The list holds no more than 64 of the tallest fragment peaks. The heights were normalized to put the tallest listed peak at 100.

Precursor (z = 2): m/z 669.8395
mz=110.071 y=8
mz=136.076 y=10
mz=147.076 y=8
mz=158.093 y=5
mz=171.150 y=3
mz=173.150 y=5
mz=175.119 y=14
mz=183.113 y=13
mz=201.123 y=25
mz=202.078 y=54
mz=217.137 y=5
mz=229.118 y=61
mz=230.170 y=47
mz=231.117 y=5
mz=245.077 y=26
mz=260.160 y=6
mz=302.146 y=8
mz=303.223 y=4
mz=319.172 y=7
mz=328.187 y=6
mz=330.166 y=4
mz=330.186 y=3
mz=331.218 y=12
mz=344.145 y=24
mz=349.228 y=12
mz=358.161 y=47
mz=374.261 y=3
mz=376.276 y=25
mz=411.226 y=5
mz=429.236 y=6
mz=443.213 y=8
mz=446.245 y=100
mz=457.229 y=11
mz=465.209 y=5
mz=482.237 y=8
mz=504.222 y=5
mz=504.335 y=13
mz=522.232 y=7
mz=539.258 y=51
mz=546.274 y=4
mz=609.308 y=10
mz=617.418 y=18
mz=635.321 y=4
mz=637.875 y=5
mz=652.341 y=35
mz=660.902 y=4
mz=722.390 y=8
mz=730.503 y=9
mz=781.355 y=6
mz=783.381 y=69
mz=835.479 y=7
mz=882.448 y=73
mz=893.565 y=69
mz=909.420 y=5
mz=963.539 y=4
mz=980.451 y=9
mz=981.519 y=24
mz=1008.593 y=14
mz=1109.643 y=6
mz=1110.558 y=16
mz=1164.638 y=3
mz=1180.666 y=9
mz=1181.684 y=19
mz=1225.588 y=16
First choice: IDEVVMIGYGSR
Estimated probability: 0.99
Competing matches: none close
Formula: C58H95N15O19S
Theoretical neutral mass: 1337.6649 Da
Error: -0.4 ppm
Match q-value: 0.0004
Neutral mass: 1337.664 Da
Annotation:
m/z 136.08: imm(Y)
m/z 158.09: y1-NH3+
m/z 175.12: y1+
m/z 201.12: a2+
m/z 229.12: b2+
m/z 231.12: internal-VM
m/z 245.08: internal-DE
m/z 302.15: y3-NH3+
m/z 319.17: y3+
m/z 328.19: internal-EVV
m/z 330.17: a3+
m/z 330.19: internal-VVM
m/z 344.15: internal-DEV
m/z 358.16: b3+
m/z 429.24: a4+
m/z 443.21: internal-DEVV
m/z 457.23: b4+
m/z 465.21: y4-NH3+
m/z 482.24: y4+
m/z 522.23: y5-NH3+
m/z 539.26: y5+
m/z 635.32: y6-NH3+
m/z 652.34: y6+
m/z 783.38: y7+
m/z 882.45: y8+
m/z 981.52: y9+
m/z 1110.56: y10+
m/z 1225.59: y11+

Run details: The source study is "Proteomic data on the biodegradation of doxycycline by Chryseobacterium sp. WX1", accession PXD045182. Organism(s): Chryseobacterium sp. P567. Experimental condition: strain: WX1; material: cells; time: 24 h; medium: doxycycline degradation medium. The protein sample was treated with trypsin for digestion. Instrument: Orbitrap Exploris 480; fragmentation: HCD.